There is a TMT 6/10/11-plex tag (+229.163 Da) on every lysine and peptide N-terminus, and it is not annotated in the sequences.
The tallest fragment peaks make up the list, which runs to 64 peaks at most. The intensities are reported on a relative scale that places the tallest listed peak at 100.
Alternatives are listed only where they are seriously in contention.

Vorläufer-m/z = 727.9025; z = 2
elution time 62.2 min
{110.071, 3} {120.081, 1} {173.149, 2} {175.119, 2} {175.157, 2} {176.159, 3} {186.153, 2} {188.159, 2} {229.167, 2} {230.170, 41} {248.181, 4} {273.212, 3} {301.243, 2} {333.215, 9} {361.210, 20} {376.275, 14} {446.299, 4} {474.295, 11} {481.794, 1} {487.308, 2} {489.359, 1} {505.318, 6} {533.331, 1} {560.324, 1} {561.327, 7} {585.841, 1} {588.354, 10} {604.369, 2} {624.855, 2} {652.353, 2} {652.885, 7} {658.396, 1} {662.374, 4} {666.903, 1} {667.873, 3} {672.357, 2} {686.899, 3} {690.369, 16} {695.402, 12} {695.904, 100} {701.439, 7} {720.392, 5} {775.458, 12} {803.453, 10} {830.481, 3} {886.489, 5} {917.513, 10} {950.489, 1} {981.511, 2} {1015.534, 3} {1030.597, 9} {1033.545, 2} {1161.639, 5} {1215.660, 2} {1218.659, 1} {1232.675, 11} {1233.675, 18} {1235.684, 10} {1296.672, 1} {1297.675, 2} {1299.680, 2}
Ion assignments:
376.275	y1
505.318	y2
652.353	y3
981.511	y6
361.210	b1
474.295	b2
561.327	b3
690.369	b4
803.453	b5
950.489	b6
487.308	y2-H2O
588.354	y3-CH4SO
701.439	y4-CH4SO
830.481	y5-CH4SO
917.513	y6-CH4SO
1030.597	y7-CH4SO
672.357	b4-H2O
886.489	b6-CH4SO
1015.534	b7-CH4SO
333.215	a1
446.299	a2
533.331	a3
662.374	a4
775.458	a5
695.904	prec-CH4SO²⁺
230.170	cleaved tag
Proposed peptides:
  MLSEIM(ox)EK (0.99)
Modified residues: oxidation on M6
Elemental formula: C57[13C]8H113N11[15N]2O19S2
Mass error: -1.5 ppm
Backbone bonds with an ion: 7 of 7
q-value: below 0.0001
Neutral mass: 1453.790 Da

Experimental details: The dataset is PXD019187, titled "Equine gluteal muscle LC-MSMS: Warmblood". The origin of the sample is Equus caballus. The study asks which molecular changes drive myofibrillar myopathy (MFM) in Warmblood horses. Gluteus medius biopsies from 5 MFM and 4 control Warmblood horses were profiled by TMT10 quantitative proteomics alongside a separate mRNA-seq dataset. Sample details: strain: Warmblood; material: gluteus medius muscle; mixed groups: myofibrillar myopathy and control horses in one TMT10 set; extract: RIPA buffer protein extract, tryptic peptides. Enzyme: trypsin. Instrument for these spectra: Q Exactive HF.